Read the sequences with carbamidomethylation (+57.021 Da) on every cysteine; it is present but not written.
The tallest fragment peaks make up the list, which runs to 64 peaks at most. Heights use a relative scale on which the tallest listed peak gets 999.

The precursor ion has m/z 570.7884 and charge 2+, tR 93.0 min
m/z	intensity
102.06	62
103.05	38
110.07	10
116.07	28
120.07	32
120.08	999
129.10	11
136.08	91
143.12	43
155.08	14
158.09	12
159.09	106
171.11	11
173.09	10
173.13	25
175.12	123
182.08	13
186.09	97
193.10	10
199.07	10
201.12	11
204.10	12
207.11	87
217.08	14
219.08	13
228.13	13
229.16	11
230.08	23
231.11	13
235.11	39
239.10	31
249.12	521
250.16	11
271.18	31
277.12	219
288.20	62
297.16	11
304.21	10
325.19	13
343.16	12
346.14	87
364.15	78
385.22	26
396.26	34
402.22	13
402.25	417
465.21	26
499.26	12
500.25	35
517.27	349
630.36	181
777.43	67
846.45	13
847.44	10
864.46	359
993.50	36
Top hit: unidentified
Observed mass: 1139.562 Da

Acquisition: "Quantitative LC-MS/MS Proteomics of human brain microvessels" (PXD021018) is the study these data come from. Biological source: Homo sapiens. Proteins were cut into peptides with trypsin. MS/MS on Q Exactive HF, fragmentation by HCD.